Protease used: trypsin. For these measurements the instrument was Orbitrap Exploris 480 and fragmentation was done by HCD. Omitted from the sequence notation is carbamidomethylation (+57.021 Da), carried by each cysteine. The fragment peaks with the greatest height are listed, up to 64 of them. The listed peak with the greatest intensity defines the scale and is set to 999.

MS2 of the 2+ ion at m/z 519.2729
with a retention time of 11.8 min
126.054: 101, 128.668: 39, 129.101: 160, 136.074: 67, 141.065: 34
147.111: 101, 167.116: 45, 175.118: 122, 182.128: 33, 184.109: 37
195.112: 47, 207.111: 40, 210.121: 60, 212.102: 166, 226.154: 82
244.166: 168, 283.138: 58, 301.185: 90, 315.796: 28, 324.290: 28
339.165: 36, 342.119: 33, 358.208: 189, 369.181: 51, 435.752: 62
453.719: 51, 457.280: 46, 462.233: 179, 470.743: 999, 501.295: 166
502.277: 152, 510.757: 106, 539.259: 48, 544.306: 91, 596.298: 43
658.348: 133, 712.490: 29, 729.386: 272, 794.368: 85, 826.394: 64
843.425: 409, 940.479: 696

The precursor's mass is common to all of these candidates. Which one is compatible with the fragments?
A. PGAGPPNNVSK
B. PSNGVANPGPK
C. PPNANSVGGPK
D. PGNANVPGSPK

C fits best. The matched b and y ions number 5 for A, 6 for B, 13 for C and 5 for D.

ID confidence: 99%
Annotation: 147.111: y1, 244.166: y2, 301.185: y3, 358.208: y4, 457.280: y5, 544.306: y6, 658.348: y7, 729.386: y8, 843.425: y9, 940.479: y10, 470.743: y10 2+, 195.112: b2, 794.368: b9, 129.101: y1-H2O, 226.154: y2-H2O, 826.394: y9-NH3, 462.233: y10-NH3 2+, 167.116: a2, 510.757: parent-NH3 2+, 184.109: internal-PN-CO, 212.102: internal-PN, 283.138: internal-PNA